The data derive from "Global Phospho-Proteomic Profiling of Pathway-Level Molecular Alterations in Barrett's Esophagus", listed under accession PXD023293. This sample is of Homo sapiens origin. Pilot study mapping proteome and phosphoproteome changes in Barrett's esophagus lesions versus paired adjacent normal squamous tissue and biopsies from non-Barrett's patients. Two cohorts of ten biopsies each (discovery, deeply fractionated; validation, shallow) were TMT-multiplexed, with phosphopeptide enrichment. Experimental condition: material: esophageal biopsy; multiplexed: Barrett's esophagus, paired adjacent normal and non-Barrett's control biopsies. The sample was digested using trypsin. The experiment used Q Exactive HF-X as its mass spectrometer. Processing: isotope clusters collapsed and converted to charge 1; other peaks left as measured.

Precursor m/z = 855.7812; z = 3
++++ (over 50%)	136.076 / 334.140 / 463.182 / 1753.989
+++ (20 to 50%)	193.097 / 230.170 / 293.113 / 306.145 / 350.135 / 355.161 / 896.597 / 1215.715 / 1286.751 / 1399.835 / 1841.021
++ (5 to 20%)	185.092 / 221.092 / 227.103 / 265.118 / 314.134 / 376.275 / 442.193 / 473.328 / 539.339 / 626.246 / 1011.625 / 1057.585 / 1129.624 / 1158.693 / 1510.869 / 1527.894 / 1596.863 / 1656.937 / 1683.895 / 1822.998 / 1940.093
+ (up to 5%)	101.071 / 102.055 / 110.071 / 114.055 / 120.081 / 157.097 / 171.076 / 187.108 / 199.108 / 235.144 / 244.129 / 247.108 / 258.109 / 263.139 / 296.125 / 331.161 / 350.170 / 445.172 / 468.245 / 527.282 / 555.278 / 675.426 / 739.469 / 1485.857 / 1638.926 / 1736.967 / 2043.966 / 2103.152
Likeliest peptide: (ac)-AGYEYVSPEQLAGFDK(tmt)YK(tmt)
P(correct): 99%
PTMs: acetylation on the N-terminus, a TMT 6/10/11-plex tag on K16 and a TMT 6/10/11-plex tag on K18
Calculated monoisotopic mass: 2564.3205 Da
Mass error: +0.5 ppm
Matched intensity: 93%
Bonds covered: 17 of 17
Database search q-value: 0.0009
Species: Homo sapiens
Order not shown by the fragments: none
What each peak is:
101.07 immonium Q
102.06 immonium E
114.06 b1
120.08 immonium F
136.08 immonium Y
157.10 int. SP-CO
171.08 b2
185.09 int. SP
187.11 int. VS
193.10 int. GY-CO
199.11 int. PE-CO
221.09 int. GY
227.10 int. PE
230.17 cleaved tag
235.14 int. YV-CO
258.11 int. EQ
263.14 int. YV
265.12 int. YE-CO
293.11 int. YE
296.13 int. SPE-H2O
306.15 a3
314.13 int. SPE
334.14 b3
350.14 int. GYE
350.17 int. YVS
355.16 int. PEQ
376.28 y1
442.19 int. SPEQ
445.17 b4-H2O
463.18 b4
468.25 int. PEQL
539.34 y2
626.25 b5
896.60 y3
1011.63 y4
1158.69 y5
1215.72 y6
1286.75 y7
1399.84 y8
1510.87 y9-NH3
1527.89 y9
1638.93 y10-H2O
1656.94 y10
1736.97 y11-NH3
1753.99 y11
1823.00 y12-H2O
1841.02 y12
1940.09 y13
2103.15 y14